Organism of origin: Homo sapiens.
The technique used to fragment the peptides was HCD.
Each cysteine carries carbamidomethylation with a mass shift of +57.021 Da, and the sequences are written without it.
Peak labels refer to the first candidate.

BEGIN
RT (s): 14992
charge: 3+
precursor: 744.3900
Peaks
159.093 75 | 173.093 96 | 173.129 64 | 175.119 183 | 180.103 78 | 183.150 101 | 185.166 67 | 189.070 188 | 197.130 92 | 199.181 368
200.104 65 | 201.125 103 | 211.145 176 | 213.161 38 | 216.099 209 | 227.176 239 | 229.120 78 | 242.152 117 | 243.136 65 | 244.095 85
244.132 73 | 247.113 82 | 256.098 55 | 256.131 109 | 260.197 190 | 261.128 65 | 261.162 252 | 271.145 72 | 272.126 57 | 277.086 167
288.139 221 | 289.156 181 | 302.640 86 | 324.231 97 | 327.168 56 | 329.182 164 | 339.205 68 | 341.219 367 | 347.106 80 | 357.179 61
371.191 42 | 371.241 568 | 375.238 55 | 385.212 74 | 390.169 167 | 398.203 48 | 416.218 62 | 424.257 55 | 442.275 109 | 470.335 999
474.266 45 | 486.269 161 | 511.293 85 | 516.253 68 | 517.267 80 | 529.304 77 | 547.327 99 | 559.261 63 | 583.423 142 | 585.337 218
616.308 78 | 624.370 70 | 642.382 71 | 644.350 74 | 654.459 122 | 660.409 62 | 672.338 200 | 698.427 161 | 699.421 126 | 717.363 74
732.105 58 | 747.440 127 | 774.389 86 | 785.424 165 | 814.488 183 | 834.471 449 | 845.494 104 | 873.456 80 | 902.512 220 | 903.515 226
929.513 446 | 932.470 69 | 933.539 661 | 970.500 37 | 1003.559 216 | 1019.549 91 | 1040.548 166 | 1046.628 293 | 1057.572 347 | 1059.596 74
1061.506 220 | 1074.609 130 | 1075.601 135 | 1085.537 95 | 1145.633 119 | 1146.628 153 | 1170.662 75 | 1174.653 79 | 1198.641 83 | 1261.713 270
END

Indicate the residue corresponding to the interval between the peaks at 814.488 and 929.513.
The two peaks differ by 115.025; this matches aspartate (D), residue mass 115.027.

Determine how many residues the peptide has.
Length: 20 residues.

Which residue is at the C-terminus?
Lysine, K.

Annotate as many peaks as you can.
189.070: b2, 260.197: y2, 272.126: internal DGV, 288.139: b3, 324.231: internal LPL, 347.106: internal DCA, 357.179: internal LQD, 371.191: internal ELQ, 385.212: internal GVLD, 390.169: internal LM(ox)E, 470.335: y4, 516.253: b5, 583.423: y5, 644.350: a7, 654.459: y6, 672.338: b7, 785.424: b8, 814.488: y7, 929.513: y8, 932.470: b9, 1040.548: y9-NH3, 1057.572: y9, 1061.506: b10, 1170.662: y10

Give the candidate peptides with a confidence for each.
MGVLDGVLM(ox)ELQDCALPLLK
Probability correct: 99%

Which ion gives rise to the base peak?
That's y4 at m/z 470.335, in other words the last 4 residues (PLLK), charge 1+.